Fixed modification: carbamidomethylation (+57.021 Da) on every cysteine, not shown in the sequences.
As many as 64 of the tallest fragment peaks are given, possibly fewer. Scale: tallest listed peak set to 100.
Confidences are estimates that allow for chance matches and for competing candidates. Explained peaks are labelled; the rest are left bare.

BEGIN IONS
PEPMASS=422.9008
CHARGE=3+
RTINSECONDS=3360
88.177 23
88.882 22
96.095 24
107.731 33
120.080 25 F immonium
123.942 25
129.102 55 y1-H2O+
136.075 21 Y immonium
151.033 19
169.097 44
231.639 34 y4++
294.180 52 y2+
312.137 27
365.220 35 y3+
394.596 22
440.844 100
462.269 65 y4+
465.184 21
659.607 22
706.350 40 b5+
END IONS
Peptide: KLYWDVPAFK
Assignment confidence: 0.90
Modified residues: none
Molecular formula: C64H91N13O14
Calculated monoisotopic mass: 1265.6808 Da
Mass error: -0.2 ppm
Explained intensity: 46%
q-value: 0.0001

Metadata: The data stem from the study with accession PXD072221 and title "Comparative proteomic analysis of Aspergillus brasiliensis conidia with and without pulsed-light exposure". The analysed material came from Aspergillus brasiliensis CBS 101740. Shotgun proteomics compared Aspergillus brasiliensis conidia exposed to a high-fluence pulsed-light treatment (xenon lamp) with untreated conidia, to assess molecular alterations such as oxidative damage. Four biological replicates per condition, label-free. The proteins had been digested by trypsin. Spectrometer: Q Exactive HF.